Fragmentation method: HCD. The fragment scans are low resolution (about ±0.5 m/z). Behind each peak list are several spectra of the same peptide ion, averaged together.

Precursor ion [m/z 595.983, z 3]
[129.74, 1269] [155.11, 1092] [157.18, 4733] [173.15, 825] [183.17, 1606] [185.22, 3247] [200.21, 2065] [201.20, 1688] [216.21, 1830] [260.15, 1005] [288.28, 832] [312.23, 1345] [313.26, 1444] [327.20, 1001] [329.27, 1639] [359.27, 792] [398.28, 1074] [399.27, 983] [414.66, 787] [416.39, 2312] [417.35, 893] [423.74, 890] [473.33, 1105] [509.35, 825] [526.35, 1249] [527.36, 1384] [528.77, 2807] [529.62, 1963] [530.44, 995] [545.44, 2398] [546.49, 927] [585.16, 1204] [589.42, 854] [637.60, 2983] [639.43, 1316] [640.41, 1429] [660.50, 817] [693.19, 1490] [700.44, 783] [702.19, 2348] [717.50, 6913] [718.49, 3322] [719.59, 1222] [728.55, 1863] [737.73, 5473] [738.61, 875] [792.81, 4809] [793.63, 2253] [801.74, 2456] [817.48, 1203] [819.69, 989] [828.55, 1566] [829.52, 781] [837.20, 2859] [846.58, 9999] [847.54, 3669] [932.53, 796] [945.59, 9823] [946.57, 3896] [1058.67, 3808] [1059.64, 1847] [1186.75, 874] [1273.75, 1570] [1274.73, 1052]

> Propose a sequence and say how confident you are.
LAQAESQIVEGDELRK - 0.99

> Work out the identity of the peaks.
157.18 is a2, 185.22 is b2, 313.26 is b3, 359.27 is y6²⁺, 416.39 is y3, 417.35 is y3 13C, 473.33 is y8²⁺, 526.35 is b10-H2O²⁺, 545.44 is y4, 546.49 is y4 13C, 637.60 is y11²⁺, 660.50 is y5, 702.19 is y12²⁺, 717.50 is y6, 718.49 is y6 13C, 728.55 is b7 or y13-H2O²⁺, 737.73 is y13²⁺, 801.74 is y14²⁺, 837.20 is y15²⁺, 846.58 is y7, 847.54 is y7 13C, 945.59 is y8, 946.57 is y8 13C, 1058.67 is y9, 1059.64 is y9 13C, 1186.75 is y10, 1273.75 is y11, 1274.73 is y11 13C

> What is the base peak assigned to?
Ion: y7. m/z: 846.58. Corresponds to the last 7 residues (EGDELRK), charge 1+.

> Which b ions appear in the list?
b2 and b3.

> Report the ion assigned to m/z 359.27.
The annotation at m/z 359.27 is y6²⁺, which stands for the last 6 residues (GDELRK), charge 2+.

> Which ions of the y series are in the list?
y3, y4, y5, y6, y7, y8, y9, y10, y11, y12, y13, y14 and y15.